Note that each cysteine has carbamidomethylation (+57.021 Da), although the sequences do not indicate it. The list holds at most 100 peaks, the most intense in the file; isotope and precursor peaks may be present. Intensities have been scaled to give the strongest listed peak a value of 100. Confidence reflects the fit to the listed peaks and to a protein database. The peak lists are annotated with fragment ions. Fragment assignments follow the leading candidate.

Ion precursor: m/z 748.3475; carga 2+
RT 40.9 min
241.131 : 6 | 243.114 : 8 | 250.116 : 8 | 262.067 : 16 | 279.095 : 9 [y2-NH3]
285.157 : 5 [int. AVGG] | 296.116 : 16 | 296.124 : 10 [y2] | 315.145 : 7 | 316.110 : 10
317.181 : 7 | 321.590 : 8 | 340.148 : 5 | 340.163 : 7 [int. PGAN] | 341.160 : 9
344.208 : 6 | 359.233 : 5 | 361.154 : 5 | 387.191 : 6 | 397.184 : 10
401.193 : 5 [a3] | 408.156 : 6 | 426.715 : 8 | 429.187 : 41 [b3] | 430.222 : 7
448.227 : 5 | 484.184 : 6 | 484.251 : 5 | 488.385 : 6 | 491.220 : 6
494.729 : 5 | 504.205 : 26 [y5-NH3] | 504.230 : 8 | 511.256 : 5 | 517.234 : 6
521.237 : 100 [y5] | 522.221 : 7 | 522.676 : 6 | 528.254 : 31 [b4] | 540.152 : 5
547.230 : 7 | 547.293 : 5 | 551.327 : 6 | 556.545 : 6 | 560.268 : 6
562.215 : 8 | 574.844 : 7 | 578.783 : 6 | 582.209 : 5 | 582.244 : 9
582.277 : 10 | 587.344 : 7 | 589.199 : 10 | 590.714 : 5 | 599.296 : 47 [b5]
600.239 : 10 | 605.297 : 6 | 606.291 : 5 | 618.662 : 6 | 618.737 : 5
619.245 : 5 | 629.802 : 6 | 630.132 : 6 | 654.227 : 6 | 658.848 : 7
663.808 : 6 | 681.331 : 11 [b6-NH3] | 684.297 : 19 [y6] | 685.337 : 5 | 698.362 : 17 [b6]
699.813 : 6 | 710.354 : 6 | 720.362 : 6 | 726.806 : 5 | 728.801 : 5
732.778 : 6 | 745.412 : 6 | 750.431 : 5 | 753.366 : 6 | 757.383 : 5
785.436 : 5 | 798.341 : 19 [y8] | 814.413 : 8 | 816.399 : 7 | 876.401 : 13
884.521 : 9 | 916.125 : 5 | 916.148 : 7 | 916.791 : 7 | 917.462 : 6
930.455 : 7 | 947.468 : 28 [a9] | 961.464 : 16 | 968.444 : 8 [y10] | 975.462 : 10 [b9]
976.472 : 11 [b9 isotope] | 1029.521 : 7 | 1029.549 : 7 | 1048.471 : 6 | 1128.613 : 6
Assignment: NQWVAVGGYPGANY (0.99)
Formula: C69H94N18O20
Precursor error: -5.8 ppm
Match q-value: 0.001
From protein: TonB-dependent receptor (CCNA_03023, A0A0H3CAJ6)
Residues: 691-704
Measured neutral mass: 1494.680 Da
Cleavage: one end was not made by the enzyme
Order not fixed by the main ion series: N1-W3, P10-A12, N13-Y14

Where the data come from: Derived from Caulobacter vibrioides NA1000. Sample conditions: strain: NA1000; medium: PYE. For digestion, trypsin was used. Analysis was carried out on timsTOF Pro.